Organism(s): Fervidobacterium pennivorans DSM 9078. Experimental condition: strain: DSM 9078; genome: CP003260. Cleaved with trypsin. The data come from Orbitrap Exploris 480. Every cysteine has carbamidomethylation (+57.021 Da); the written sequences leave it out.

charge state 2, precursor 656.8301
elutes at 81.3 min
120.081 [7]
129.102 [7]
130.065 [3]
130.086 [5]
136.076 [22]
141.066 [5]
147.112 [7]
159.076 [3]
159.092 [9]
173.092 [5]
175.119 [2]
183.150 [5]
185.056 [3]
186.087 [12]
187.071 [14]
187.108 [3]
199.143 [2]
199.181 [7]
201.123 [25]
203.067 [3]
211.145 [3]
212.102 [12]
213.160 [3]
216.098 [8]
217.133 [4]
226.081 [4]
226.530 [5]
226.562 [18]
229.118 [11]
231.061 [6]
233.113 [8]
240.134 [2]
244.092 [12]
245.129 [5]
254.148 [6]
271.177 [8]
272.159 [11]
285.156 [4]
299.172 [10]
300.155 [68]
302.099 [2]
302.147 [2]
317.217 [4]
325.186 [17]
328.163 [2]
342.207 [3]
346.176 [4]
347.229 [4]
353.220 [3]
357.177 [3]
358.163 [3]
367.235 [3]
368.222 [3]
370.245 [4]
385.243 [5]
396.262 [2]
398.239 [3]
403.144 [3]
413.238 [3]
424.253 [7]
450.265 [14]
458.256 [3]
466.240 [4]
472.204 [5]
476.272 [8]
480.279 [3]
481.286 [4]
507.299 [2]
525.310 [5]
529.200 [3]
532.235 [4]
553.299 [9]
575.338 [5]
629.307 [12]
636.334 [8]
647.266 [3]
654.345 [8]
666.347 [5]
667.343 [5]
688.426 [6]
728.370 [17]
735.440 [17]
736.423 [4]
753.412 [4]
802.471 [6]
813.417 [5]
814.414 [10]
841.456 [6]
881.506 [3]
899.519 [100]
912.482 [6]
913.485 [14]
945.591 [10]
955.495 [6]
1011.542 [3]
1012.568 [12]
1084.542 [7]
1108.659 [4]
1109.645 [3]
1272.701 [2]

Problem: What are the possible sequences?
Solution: DIENIVYFGSR (prob. 99%)

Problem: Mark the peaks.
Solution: 120.081 -> imm F, 136.076 -> imm Y, 175.119 -> y1, 201.123 -> a2, 229.118 -> b2, 302.147 -> y3-17, 358.163 -> b3, 466.240 -> y4, 472.204 -> b4, 629.307 -> y5, 666.347 -> b6-18, 728.370 -> y6, 841.456 -> y7, 955.495 -> y8, 1084.542 -> y9
Probably mixed in: ADLIPNLVETVK/2 at m/z 656.38, with 147.112 -> y1, 187.071 -> b2, 300.155 -> b3, 347.229 -> y3, 413.238 -> b4, 476.272 -> y4, 575.338 -> y5, 688.426 -> y6, 802.471 -> y7, 899.519 -> y8